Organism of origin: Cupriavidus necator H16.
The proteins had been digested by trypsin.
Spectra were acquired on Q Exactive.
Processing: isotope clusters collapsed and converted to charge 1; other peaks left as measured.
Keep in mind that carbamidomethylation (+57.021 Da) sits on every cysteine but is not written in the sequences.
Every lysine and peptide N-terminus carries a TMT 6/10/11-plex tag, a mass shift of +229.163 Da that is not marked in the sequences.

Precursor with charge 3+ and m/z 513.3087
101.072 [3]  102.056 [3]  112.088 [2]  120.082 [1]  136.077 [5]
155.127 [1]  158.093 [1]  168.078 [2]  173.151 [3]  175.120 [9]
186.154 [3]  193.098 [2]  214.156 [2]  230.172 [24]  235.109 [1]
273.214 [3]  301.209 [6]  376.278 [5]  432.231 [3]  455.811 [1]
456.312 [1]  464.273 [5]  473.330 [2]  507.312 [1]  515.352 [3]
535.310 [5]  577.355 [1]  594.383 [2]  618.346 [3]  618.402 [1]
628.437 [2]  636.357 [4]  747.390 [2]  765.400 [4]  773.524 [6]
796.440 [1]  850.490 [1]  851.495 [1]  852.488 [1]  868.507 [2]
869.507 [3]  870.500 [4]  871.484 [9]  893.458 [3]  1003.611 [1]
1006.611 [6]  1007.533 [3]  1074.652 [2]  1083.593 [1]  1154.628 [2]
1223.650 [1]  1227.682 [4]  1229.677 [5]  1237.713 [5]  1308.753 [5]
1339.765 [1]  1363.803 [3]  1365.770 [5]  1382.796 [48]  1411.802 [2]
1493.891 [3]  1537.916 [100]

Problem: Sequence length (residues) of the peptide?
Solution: 9 residues.

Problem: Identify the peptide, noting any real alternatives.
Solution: AYATEQIKR
Est. probability: 0.99

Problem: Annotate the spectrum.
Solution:
* 175.120 = y1
* 773.524 = y4
* 1003.611 = y6
* 1074.652 = y7
* 1237.713 = y8
* 301.209 = b1
* 464.273 = b2
* 535.310 = b3
* 636.357 = b4
* 765.400 = b5
* 893.458 = b6
* 1363.803 = b8
* 158.093 = y1-NH3
* 515.352 = y2-NH3
* 628.437 = y3-NH3
* 618.346 = b4-H2O
* 747.390 = b5-H2O
* 273.214 = a1
* 507.312 = p-H2O³⁺
* 1537.916 = p
* 101.072 = imm(Q)
* 102.056 = imm(E)
* 112.088 = imm(R-NH3)
* 136.077 = imm(Y)
* 230.172 = intact tag

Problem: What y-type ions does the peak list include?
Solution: y1, y4, y6, y7 and y8.

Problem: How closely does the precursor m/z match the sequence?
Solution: m/z calculated: 513.3083. Resulting error: +0.8 ppm.

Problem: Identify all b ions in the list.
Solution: b1, b2, b3, b4, b5, b6 and b8.

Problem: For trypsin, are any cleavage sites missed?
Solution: 1 (after K8).